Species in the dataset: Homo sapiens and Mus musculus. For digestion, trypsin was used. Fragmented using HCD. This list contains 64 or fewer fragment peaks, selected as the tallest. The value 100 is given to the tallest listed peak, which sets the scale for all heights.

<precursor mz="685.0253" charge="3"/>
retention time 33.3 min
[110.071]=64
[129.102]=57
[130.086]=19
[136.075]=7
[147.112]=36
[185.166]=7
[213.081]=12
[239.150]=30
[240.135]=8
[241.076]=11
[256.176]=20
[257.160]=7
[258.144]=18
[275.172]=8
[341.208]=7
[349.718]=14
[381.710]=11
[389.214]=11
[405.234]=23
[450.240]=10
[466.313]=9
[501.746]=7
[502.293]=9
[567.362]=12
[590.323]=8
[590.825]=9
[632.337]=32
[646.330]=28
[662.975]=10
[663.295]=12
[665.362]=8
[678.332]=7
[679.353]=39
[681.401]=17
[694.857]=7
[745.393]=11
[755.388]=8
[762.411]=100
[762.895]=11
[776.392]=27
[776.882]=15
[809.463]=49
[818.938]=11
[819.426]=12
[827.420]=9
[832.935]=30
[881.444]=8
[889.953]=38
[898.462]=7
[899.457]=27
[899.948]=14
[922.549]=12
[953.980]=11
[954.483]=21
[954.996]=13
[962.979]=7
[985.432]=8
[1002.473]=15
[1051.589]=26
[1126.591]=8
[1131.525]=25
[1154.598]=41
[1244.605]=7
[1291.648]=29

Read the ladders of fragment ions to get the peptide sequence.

The neutral mass is 2052.054 Da for the 3+ precursor at m/z 685.0253.

y ladder, starting at 19.018 for water plus a proton, read from the C-terminus:
y1 147.112: +128.094 = K
y2 275.172: +128.060 = Q
y3 389.214: +114.042 = N
y4 502.293: +113.079 = L/I
y5 665.362: +163.069 = Y
y6 762.411: +97.049 = P
y 1002.473: +240.062 = residues not identified by this step
y 1131.525: +129.052 = E
y 1244.605: +113.080 = L/I
Gap from the last y ion to MH+: 808.46 = residues not identified by this step

b ladder as read from the N-terminus, with a proton (1.007) as the base:
b2 256.176: +255.169 = perhaps R + V (order unknown)
b4 466.313: +210.137 = perhaps L/I + P (order unknown)
b5 567.362: +101.049 = T
b6 681.401: +114.039 = N
b7 809.463: +128.062 = Q
b8 922.549: +113.086 = L/I
b9 1051.589: +129.040 = E
b10 1154.598: +103.009 = C
b11 1291.648: +137.050 = H

Sequence with mass gaps: [255.169][210.137]TNQLECHPYLNQK. Any L could be I.

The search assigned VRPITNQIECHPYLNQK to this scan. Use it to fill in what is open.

- VR: calculated 255.170, observed 255.169
- PI: calculated 210.137, observed 210.137
Calculated mass 2052.057 Da; observed 2052.054 Da.

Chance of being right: 99%
Explained peaks:
m/z 110.071: Imm-H
m/z 129.102: y(1)-H2O
m/z 130.086: y(1)-NH3
m/z 136.075: Imm-Y
m/z 147.112: y(1)
m/z 213.081: internal CH-CO
m/z 239.150: b(2)-NH3
m/z 241.076: internal CH
m/z 256.176: b(2)
m/z 257.160: y(2)-H2O
m/z 258.144: y(2)-NH3
m/z 275.172: y(2)
m/z 341.208: b(6)^2
m/z 381.710: y(6)^2
m/z 389.214: y(3)
m/z 405.234: b(7)^2
m/z 450.240: y(7)^2
m/z 466.313: b(4)
m/z 501.746: y(8)^2
m/z 502.293: y(4)
m/z 567.362: b(5)
m/z 646.330: b(11)^2
m/z 665.362: y(5)
m/z 678.332: y(11)-NH3^2
m/z 679.353: prec-NH3^3
m/z 681.401: b(6)
m/z 694.857: b(12)^2
m/z 745.393: y(6)-NH3
m/z 762.411: y(6)
m/z 776.392: b(13)^2
m/z 809.463: b(7)
m/z 832.935: b(14)^2
m/z 881.444: b(15)-NH3^2
m/z 889.953: b(15)^2
m/z 922.549: b(8)
m/z 953.980: b(16)^2
m/z 954.483: b(16)^2 isotope
m/z 1002.473: y(8)
m/z 1051.589: b(9)
m/z 1131.525: y(9)
m/z 1154.598: b(10)
m/z 1244.605: y(10)
m/z 1291.648: b(11)